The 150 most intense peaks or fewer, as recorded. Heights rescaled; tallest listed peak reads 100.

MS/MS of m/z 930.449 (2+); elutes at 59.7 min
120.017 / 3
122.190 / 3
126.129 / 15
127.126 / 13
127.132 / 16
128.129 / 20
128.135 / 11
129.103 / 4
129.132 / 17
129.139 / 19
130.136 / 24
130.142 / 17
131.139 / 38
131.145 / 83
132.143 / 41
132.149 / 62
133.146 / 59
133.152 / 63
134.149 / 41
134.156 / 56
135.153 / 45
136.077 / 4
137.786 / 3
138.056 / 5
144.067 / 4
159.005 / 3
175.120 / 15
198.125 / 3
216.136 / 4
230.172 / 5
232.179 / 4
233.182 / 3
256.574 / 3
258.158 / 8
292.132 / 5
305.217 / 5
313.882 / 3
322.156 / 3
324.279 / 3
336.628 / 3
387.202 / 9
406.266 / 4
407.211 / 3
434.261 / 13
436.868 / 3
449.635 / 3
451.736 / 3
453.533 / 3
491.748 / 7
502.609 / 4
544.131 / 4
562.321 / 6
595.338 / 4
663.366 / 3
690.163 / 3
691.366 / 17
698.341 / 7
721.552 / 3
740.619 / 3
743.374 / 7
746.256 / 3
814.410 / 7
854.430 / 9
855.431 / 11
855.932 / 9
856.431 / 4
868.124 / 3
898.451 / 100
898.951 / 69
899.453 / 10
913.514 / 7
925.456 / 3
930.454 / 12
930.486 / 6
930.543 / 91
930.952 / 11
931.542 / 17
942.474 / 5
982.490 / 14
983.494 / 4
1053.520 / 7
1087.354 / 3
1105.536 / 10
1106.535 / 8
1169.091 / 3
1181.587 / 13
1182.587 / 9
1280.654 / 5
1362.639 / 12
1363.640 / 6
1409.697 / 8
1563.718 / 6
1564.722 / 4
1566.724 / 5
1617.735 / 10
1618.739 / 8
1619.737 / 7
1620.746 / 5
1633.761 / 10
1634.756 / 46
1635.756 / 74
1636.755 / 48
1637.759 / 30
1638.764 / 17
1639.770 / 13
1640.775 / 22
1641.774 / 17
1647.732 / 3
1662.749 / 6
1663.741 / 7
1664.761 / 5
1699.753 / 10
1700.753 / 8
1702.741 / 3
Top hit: [TMTpro]-EQEYQAQVEEM[Oxidation]R
Conf.: confident
Modified residues: a TMTpro tag on the N-terminus and oxidation on M11; Chemical formula: C71[13C]7H123N19[15N]2O29S; Theoretical neutral mass: 1858.8692 Da; Explained intensity: 62%; Backbone bonds with an ion: 11 of 11; From protein: Citron Rho-interacting kinase (Cit, P49025); Species: Mus musculus; Neutral mass: 1858.883 Da
Peak assignments: 126.129 = tag reporter; 127.126 = tag reporter; 127.132 = tag reporter; 128.129 = tag reporter; 128.135 = tag reporter; 129.132 = tag reporter; 129.139 = tag reporter; 130.136 = tag reporter; 130.142 = tag reporter; 131.139 = tag reporter; 131.145 = tag reporter; 132.143 = tag reporter; 132.149 = tag reporter; 133.146 = tag reporter; 133.152 = tag reporter; 134.149 = tag reporter; 134.156 = tag reporter; 135.153 = tag reporter; 136.077 = immonium Y; 175.120 = y1; 258.158 = y2-CH4SO; 305.217 = whole tag; 322.156 = y2; 387.202 = y3-CH4SO; 406.266 = a1; 434.261 = b1; 562.321 = b2; 663.366 = a3; 691.366 = b3; 743.374 = y6-CH4SO; 814.410 = y7-CH4SO; 854.430 = b4; 898.451 = precursor-CH4SO++; 898.951 = precursor-CH4SO++ isotope; 899.453 = precursor-CH4SO++ 2nd isotope; 930.454 = precursor++; 930.952 = precursor++ isotope; 942.474 = y8-CH4SO; 982.490 = b5; 983.494 = b5 isotope; 1053.520 = b6; 1105.536 = y9-CH4SO; 1106.535 = y9-CH4SO isotope; 1181.587 = b7; 1182.587 = b7 isotope; 1280.654 = b8; 1362.639 = y11-CH4SO; 1363.640 = y11-CH4SO isotope; 1409.697 = b9

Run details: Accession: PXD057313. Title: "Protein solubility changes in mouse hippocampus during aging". Sample from Mus musculus. Conditions of this sample: run type: fraction series; material: hippocampus; fraction: 8. The protease here was trypsin. Instrument: Orbitrap Exploris 480, HCD.